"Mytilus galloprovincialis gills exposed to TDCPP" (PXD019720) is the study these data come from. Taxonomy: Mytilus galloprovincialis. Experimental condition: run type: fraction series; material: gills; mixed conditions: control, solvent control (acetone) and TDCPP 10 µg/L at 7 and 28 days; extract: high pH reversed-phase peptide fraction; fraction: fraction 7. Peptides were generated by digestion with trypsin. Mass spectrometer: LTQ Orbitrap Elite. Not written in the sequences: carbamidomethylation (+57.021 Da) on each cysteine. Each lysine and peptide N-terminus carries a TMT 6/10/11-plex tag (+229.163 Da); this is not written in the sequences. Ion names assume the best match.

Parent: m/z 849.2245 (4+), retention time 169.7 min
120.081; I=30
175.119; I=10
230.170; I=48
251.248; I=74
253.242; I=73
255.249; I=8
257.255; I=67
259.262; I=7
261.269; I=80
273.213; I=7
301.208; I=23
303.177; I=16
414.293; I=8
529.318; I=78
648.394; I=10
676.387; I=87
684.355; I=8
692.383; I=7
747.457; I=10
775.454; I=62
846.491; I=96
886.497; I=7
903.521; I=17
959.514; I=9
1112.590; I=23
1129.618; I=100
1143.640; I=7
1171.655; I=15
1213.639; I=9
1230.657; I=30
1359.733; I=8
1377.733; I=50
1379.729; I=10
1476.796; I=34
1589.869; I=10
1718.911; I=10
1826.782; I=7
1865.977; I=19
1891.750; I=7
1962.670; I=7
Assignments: y8 = 1129.618 | b6 = 846.491 | b4 = 676.387 | b3 = 529.318 | b5 = 775.454 | y10 = 1377.733 | intact tag = 230.170 | y11 = 1476.796 | immonium F = 120.081 | y9 = 1230.657 | y8-NH3 = 1112.590 | b1 = 301.208 | y14 = 1865.977 | y6 = 903.521 | y2 = 303.177 | a5 = 747.457 | y12 = 1589.869 | y1 = 175.119 | y13 = 1718.911 | a4 = 648.394 | y9-NH3 = 1213.639 | b2 = 414.293 | a1 = 273.213 | y6-NH3 = 886.497
Shortlist:
1. ALDFVAPGNGKFELVFTPEGGKEQR (prob. 99%)
Modified residues: only the fixed ones
Bonds covered: 16 of 24
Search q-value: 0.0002
Stretches of unproven order: P7-K11, P18-E19, G20-E23